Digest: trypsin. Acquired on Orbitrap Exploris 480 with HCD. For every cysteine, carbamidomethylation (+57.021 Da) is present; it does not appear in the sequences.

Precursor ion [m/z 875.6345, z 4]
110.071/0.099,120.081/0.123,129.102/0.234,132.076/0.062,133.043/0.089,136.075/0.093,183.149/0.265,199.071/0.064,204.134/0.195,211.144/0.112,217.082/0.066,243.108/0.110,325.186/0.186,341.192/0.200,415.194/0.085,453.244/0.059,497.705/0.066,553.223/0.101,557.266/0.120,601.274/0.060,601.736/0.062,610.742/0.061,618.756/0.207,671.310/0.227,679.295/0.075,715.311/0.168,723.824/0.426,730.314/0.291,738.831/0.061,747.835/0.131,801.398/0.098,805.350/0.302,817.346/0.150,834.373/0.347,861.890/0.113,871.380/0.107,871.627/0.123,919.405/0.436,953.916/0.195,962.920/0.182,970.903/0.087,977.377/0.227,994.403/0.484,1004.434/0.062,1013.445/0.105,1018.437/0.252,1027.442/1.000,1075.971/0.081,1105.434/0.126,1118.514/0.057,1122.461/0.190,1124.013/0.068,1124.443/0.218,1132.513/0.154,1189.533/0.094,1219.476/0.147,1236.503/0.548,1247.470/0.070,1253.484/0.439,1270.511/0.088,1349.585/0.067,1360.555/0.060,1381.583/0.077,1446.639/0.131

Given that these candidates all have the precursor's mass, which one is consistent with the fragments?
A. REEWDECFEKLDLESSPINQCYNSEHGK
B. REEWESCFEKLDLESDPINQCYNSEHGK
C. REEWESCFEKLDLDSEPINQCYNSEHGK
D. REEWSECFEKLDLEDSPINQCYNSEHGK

Chosen: C (REEWESCFEKLDLDSEPINQCYNSEHGK). b and y ions with a match: 19 for A, 29 for B, 31 for C and 28 for D.

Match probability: 0.99
Assignments: H immonium 110.071, F immonium 120.081, y1-H2O 129.102, C(cam) immonium 133.043, Y immonium 136.075, internal-PI-CO 183.149, internal-ES-H2O 199.071, y2 204.134, internal-PI 211.144, internal-ES 217.082, internal-NQ 243.108, internal-PIN 325.186, y3 341.192, b3 415.194, internal-PINQ 453.244, y8²⁺ 497.705, y9-NH3²⁺ 553.223, y5 557.266, b4 601.274, y10²⁺ 618.756, y6 671.310, y12-NH3²⁺ 715.311, y12²⁺ 723.824, b5 730.314, b11-H2O²⁺ 738.831, b11²⁺ 747.835, b12²⁺ 805.350, b6 817.346, y7 834.373, b13²⁺ 861.890, prec-NH3⁴⁺ 871.380, prec-NH3⁴⁺ iso1 871.627, b14²⁺ 919.405, b15-H2O²⁺ 953.916, b15²⁺ 962.920, b7 977.377, y8 994.403, b16-H2O²⁺ 1018.437, b16²⁺ 1027.442, b17²⁺ 1075.971, y9-NH3 1105.434, y9 1122.461, y19²⁺ 1124.013, b8 1124.443, b18²⁺ 1132.513, b19²⁺ 1189.533, y10-NH3 1219.476, y10 1236.503, b9 1253.484, y11 1349.585, b10 1381.583, y12 1446.639